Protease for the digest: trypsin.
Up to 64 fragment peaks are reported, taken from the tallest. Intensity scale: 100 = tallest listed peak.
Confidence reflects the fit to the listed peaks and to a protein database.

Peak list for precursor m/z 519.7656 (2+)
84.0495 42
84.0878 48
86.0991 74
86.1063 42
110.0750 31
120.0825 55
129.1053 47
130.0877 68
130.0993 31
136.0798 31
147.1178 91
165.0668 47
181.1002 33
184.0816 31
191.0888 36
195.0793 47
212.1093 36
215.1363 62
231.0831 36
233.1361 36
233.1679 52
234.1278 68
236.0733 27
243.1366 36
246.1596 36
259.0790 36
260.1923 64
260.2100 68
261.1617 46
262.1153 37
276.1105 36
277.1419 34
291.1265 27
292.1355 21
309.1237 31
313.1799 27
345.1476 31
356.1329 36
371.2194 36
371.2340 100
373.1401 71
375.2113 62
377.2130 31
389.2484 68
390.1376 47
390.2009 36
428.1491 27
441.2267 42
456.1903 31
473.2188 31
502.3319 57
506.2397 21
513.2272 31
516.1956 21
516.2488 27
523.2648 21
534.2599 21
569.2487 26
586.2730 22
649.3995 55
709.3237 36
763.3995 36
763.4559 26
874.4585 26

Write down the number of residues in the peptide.
It has 8 residues.

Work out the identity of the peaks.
[(147.1178, "y1"), (260.1923, "y2"), (389.2484, "y3"), (502.3319, "y4"), (649.3995, "y5"), (763.4559, "y6"), (276.1105, "b2"), (390.1376, "b3"), (129.1053, "y1-18"), (130.0877, "y1-17"), (371.2340, "y3-18"), (874.4585, "y7-17"), (212.1093, "b2-64"), (259.0790, "b2-17"), (473.2188, "b4-64"), (375.2113, "int NFI"), (86.0991, "imm(L/I)"), (120.0825, "imm(F)")]

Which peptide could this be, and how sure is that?
M[+15.9949]QNFIEIK (secure)

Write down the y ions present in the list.
y1, y2, y3, y4, y5 and y6.

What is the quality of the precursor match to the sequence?
We calculate m/z 519.7681, so the error is -4.7 ppm.

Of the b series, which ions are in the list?
b2 and b3.